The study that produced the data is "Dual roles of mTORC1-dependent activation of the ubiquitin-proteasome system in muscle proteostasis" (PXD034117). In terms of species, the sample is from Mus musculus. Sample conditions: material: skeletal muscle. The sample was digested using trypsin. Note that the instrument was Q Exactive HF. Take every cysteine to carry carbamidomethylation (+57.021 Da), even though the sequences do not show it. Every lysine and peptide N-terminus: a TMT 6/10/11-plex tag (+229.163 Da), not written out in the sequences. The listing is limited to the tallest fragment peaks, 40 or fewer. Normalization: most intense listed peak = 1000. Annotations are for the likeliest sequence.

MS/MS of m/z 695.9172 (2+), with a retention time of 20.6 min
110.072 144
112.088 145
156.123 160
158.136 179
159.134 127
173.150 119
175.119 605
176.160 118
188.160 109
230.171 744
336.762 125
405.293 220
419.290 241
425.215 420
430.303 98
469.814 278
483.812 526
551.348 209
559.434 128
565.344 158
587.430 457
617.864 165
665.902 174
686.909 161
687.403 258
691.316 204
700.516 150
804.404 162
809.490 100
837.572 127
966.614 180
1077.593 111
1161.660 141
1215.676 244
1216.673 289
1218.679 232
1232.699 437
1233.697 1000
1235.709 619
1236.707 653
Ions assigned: 110.07: H immonium | 112.09: R-NH3 immonium | 175.12: y1 | 230.17: whole tag | 425.22: y3 | 483.81: b4^2+ | 559.43: a1 | 565.34: b5^2+ | 587.43: b1 | 686.91: precursor-H2O^2+ | 687.40: precursor-NH3^2+ | 691.32: y5 | 700.52: b2 | 804.40: y6 | 837.57: b3 | 966.61: b4
First choice: KLHEYSR
Posterior probability: 99%
Mods: only the fixed ones
Calculated mass: 1389.8134 Da
Precursor mass error: +4.6 ppm
Share of listed intensity explained: 43%
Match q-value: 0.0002
Protein: NADH dehydrogenase [ubiquinone] 1 alpha subcomplex subunit 10, mitochondrial (Ndufa10, Q99LC3)
Protein positions: 52-58
Residues whose order the peaks leave open: none